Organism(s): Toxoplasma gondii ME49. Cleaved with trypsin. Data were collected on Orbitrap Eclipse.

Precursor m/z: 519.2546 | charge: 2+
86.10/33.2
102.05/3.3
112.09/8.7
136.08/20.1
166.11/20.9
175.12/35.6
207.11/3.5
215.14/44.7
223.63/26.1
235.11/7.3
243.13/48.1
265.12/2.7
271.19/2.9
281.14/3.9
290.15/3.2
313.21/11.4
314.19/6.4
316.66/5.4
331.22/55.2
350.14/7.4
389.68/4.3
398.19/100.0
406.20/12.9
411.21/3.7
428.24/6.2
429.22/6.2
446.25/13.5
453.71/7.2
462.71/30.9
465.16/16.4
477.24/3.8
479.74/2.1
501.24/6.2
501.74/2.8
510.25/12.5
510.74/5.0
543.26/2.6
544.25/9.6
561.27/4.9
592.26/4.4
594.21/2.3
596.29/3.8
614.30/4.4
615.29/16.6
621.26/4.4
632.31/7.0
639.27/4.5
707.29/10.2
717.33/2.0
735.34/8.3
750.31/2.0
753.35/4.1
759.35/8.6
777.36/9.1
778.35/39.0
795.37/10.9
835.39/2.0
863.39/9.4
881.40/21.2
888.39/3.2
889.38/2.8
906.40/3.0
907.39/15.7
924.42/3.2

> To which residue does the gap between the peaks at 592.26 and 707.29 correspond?
The gap amounts to 115.03; the matching residue is aspartate (D) at residue mass 115.03.

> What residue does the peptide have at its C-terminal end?
Arginine [R].

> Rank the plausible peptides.
1. LEYADDRR 99%

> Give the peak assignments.
86.10 -> imm. L/I | 102.05 -> imm. E | 112.09 -> imm. R-NH3 | 136.08 -> imm. Y | 175.12 -> y1 | 207.11 -> internal YA-CO | 215.14 -> a2 | 235.11 -> internal YA | 243.13 -> b2 | 281.14 -> y4++ | 313.21 -> y2-H2O | 314.19 -> y2-NH3 | 316.66 -> y5++ | 331.22 -> y2 | 350.14 -> internal YAD | 389.68 -> y6-NH3++ | 398.19 -> y6++ | 406.20 -> b3 | 428.24 -> y3-H2O | 429.22 -> y3-NH3 | 446.25 -> y3 | 453.71 -> y7-H2O++ | 462.71 -> y7++ | 465.16 -> internal YADD | 477.24 -> b4 | 510.25 -> prec-H2O++ | 510.74 -> prec-NH3++ | 543.26 -> y4-H2O | 544.25 -> y4-NH3 | 561.27 -> y4 | 592.26 -> b5 | 614.30 -> y5-H2O | 615.29 -> y5-NH3 | 632.31 -> y5 | 707.29 -> b6 | 777.36 -> y6-H2O | 778.35 -> y6-NH3 | 795.37 -> y6 | 835.39 -> a7 | 863.39 -> b7 | 906.40 -> y7-H2O | 907.39 -> y7-NH3 | 924.42 -> y7

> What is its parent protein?
Rhoptry neck protein RON3 (RON3, S8EX30), residues 852 to 859.

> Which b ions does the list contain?
b2, b3, b4, b5, b6 and b7.

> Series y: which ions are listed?
y1, y2, y3, y4, y5, y6 and y7.